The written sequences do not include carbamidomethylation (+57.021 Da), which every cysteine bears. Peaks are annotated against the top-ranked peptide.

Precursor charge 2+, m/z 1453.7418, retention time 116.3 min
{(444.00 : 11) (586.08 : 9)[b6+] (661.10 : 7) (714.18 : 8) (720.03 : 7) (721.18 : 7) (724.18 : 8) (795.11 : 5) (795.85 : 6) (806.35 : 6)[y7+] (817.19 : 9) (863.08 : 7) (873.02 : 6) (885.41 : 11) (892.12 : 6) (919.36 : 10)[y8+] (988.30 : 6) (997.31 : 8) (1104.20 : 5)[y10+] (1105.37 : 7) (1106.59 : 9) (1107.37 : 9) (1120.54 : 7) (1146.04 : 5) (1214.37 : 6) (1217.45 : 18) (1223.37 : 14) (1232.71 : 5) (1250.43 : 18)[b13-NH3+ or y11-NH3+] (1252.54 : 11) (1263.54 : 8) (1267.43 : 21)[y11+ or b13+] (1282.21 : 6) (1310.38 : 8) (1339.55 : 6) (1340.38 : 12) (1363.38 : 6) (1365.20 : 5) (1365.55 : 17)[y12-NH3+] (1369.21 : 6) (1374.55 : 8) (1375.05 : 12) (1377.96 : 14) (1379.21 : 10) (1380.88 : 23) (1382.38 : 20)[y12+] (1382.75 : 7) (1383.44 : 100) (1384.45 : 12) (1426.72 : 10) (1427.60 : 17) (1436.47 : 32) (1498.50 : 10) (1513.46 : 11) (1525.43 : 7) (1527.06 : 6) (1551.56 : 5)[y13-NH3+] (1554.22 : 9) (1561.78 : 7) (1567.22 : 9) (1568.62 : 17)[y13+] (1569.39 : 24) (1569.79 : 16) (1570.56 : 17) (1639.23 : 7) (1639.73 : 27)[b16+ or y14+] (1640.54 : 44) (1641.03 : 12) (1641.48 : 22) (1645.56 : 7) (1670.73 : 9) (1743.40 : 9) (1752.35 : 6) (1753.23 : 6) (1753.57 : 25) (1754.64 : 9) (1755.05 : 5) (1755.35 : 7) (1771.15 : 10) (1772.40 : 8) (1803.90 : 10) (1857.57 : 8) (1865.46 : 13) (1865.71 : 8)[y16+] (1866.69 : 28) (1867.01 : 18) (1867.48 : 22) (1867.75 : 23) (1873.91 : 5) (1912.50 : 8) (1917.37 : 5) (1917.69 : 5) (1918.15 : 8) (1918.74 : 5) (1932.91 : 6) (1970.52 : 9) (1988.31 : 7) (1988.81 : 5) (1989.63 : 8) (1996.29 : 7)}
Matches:
  AAPFAQGSTPIIIAWDYNALSWGESLK (prob. 90%)
Theoretical neutral mass: 2905.4650 Da
Precursor error: +1.4 ppm
Explained intensity: 14%
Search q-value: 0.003

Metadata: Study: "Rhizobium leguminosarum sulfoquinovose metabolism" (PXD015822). The sample was prepared from Rhizobium cf. leguminosarum. Conditions of this sample: material: whole cell lysate; treatment: sulfoquinovose. Enzyme used for proteolysis: trypsin. Acquisition details: instrument LTQ Orbitrap Elite, fragmentation CID. MS2 resolution: low (0.5 m/z tolerance).